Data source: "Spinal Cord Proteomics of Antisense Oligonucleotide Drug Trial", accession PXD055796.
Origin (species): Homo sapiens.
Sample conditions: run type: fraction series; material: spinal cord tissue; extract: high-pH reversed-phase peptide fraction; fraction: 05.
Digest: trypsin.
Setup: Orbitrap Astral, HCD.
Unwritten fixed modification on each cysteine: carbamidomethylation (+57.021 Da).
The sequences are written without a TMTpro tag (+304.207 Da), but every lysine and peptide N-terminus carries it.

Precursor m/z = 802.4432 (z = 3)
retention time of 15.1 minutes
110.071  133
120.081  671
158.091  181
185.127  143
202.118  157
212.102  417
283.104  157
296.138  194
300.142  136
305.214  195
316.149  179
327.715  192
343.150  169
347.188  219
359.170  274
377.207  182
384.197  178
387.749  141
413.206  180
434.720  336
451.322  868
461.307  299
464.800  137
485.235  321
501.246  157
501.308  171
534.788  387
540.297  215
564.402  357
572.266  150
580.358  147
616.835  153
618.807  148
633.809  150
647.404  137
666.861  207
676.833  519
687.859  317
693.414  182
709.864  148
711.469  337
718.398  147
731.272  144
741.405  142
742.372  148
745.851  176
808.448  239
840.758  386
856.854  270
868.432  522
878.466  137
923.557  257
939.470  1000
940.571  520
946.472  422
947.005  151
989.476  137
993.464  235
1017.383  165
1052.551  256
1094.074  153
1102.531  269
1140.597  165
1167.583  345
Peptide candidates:
1. LYGDDALDNALQTFIK	99%
Modified residues: only the fixed ones
Calculated mass: 2404.3135 Da
Error: -2.4 ppm
Source protein: Exportin-7 (XPO7, Q9UIA9)
Organism: Homo sapiens
Order not shown by the fragments: L1-D5, N9-L11, Q12-T13
Annotation:
451.32 → y1+ +K
564.40 → y2+ +I
711.47 → y3+ +F
940.57 → y5+ +QT
868.43 → b5+
939.47 → b6+ +A
1052.55 → b7+ +L
1167.58 → b8+ +D
923.56 → y5-NH3+
120.08 → imm. F
305.21 → tag ion